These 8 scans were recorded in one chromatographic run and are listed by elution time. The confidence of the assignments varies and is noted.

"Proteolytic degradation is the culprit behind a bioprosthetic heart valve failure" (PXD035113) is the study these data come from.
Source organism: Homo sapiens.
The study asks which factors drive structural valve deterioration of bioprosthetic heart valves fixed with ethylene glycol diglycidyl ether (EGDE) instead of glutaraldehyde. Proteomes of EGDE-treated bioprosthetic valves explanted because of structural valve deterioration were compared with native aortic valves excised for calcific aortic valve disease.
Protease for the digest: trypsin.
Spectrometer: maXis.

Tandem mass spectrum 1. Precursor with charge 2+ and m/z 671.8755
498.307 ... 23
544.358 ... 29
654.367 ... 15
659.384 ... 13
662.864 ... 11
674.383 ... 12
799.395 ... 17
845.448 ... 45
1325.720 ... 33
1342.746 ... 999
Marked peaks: 544.358 [y4] | 659.384 [y5 +D] | 845.448 [y7 +AD] | 498.307 [b4] | 799.395 [b7 +ADD] | 662.864 [precursor-H2O(2+)] | 1342.746 [precursor]
Candidate: LLRDADDLQKR
Match confidence: fairly high, 90%

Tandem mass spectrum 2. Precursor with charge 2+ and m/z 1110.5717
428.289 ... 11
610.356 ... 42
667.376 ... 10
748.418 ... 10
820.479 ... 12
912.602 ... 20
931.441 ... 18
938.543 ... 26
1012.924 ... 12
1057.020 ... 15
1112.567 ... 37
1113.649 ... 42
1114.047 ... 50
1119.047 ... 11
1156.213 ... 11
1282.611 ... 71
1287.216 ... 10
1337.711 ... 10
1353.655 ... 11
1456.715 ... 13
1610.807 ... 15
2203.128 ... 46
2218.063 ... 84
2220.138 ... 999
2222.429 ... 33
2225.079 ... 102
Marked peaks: 428.289 [y4] | 1282.611 [y12] | 1353.655 [y13 +A] | 1610.807 [y16 +GVT] | 610.356 [b7] | 667.376 [b8 +G] | 938.543 [b11 +VTA] | 2220.138 [precursor]
Candidate: VGPVSAVGVTAPEEESPDAPLAK
Match confidence: low, 60%

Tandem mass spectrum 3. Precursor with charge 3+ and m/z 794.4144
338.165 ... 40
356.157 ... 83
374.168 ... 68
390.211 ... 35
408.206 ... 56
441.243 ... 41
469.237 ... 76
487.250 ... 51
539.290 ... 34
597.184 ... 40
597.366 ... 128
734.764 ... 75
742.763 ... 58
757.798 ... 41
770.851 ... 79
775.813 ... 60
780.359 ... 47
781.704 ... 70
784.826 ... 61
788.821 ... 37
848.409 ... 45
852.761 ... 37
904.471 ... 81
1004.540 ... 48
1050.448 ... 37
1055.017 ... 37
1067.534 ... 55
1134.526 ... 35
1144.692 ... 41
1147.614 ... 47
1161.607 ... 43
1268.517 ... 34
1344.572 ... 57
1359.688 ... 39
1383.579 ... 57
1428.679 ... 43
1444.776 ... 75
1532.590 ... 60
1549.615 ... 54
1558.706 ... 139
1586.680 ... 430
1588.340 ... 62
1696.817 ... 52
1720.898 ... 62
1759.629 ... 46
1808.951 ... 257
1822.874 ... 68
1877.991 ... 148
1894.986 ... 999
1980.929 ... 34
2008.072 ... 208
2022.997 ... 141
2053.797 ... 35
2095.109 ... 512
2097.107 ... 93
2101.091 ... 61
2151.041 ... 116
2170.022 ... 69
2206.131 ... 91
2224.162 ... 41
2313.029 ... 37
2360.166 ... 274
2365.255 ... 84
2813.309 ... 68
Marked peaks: 597.366 [y6] | 1444.776 [y12] | 1720.898 [y14 +YL] | 904.471 [y15(2+) +S] | 1894.986 [y16 +S] | 2008.072 [y17 +I] | 1004.540 [y17(2+)] | 2095.109 [y18 +S] | 374.168 [b4] | 487.250 [b5 +I] | 2206.131 [y19-NH3] | 356.157 [b4-H2O] | 469.237 [b5-H2O]
Candidate: ASQSISSYLNWYQQKPGKAPK
Match confidence: fairly high, 90%

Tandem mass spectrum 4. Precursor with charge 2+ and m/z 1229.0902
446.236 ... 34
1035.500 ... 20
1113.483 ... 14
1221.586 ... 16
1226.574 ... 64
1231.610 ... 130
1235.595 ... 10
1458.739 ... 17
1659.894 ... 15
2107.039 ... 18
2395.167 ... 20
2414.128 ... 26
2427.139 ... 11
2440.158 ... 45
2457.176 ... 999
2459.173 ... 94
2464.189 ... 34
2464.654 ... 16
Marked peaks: 446.236 [y4] | 1035.500 [y9] | 1231.610 [y11 +PV] | 1458.739 [y13 +NI] | 1113.483 [b10] | 1226.574 [b11 +I] | 2457.176 [precursor]
Candidate: FSDASYQSINIPVTQNM[Oxidation]VPSSR
Match confidence: low, 60%

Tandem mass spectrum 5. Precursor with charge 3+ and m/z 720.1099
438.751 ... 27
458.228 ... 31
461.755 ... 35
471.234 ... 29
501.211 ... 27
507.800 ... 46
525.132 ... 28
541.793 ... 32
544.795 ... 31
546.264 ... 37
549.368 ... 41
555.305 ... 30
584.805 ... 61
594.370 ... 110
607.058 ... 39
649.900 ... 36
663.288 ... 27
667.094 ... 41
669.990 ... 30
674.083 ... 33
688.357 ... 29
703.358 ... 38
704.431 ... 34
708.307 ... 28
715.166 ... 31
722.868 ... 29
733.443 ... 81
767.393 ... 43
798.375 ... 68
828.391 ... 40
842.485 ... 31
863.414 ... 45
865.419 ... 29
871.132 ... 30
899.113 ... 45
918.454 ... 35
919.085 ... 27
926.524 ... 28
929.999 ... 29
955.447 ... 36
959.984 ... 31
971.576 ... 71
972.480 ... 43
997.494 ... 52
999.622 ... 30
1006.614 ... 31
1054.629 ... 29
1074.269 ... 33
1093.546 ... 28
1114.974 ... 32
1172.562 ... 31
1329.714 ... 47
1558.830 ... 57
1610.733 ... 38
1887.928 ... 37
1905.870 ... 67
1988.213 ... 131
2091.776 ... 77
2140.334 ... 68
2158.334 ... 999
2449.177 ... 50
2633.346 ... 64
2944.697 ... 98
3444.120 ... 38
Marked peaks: 704.431 [y6] | 971.576 [y9 +PGL] | 1988.213 [y18] | 733.443 [b7] | 594.370 [b11(2+)] | 1006.614 [b19(2+)] | 2158.334 [precursor]
Candidate: GLHLQALKPTKPGLLPSLFK
Match confidence: fairly high, 90%

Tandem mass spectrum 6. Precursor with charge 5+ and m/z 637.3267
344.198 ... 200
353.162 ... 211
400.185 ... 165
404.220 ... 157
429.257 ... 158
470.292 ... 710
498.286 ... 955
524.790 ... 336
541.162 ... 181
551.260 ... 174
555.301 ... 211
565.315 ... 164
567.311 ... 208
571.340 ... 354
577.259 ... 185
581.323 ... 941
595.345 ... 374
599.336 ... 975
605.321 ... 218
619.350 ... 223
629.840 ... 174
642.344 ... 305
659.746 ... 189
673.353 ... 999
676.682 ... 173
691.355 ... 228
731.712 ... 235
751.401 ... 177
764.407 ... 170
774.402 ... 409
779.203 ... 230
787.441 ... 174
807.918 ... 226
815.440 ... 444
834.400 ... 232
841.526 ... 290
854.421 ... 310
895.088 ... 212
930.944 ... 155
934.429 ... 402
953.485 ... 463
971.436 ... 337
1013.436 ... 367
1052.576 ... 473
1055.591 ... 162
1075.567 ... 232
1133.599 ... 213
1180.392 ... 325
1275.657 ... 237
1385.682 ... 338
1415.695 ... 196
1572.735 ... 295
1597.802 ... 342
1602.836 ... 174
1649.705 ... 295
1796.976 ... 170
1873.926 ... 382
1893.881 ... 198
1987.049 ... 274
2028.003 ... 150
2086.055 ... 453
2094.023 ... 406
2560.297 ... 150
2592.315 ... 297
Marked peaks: 673.353 [y6] | 774.402 [y7 +T] | 1133.599 [y10 +PVY] | 807.918 [y14(2+)] | 498.286 [b4] | 599.336 [b5 +T] | 1597.802 [y14-NH3] | 581.323 [b5-H2O] | 470.292 [a4] | 571.340 [a5]
Candidate: RMPITYDNGFLFIHTDKPVYTPDQSVK
Match confidence: low, 60%

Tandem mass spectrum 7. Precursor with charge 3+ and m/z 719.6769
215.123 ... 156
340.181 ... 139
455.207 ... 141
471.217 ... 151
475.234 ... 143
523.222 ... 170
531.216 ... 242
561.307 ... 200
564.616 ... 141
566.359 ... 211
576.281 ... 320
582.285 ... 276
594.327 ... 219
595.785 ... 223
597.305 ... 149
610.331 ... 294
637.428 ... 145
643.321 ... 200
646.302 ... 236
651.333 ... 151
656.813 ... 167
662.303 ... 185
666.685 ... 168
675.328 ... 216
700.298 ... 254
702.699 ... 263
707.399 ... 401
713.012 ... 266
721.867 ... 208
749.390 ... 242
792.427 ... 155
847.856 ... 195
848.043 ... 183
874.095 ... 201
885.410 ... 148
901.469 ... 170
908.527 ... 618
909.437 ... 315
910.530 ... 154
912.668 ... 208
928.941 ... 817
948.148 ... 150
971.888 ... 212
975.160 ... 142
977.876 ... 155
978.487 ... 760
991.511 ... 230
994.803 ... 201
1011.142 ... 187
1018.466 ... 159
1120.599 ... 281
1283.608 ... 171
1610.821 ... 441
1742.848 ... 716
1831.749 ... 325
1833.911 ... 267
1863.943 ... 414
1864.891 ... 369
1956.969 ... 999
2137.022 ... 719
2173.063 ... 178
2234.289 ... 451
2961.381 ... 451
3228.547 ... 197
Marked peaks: 594.327 [y5] | 707.399 [y6 +L] | 1120.599 [y10] | 610.331 [y11(2+) +V] | 1610.821 [y14 +DFE] | 928.941 [y16(2+) +DM] | 978.487 [y17(2+) +V]
Candidate: SNVDMDFEVENAVLGKDFK
Match confidence: fairly high, 90%

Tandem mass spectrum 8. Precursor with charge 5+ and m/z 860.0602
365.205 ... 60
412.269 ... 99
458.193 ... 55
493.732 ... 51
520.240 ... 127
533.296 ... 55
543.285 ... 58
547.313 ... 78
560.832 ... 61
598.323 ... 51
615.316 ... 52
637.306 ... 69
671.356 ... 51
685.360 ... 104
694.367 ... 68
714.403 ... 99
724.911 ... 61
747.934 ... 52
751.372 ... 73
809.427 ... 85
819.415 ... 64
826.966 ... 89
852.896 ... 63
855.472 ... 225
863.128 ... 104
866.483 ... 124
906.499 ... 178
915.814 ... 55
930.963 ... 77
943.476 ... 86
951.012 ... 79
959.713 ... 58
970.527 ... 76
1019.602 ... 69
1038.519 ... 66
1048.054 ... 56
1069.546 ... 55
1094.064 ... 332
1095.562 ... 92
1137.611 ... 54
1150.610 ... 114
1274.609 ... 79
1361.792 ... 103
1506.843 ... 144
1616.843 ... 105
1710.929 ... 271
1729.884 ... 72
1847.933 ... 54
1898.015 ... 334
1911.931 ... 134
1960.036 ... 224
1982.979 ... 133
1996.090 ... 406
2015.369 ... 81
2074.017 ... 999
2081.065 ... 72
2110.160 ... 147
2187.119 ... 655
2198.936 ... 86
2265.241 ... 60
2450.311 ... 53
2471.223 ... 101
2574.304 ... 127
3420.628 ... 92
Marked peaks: 1019.602 [y9] | 560.832 [y10(2+) +T] | 1361.792 [y13 +GLA] | 724.911 [y14(2+) +S] | 826.966 [y16(2+) +FG] | 855.472 [y17(2+) +G] | 1898.015 [y19 +ST] | 2110.160 [y21 +IV] | 1616.843 [b14] | 2074.017 [b18] | 2187.119 [b19 +L] | 1094.064 [b19(2+)] | 1150.610 [b20(2+) +I] | 863.128 [b23(3+) +VST]
Candidate: M[Oxidation]TDKNFLGRPVEVLLNDDLIVSTGFGSGLATVHVTTVVHK
Match confidence: fairly high, 90%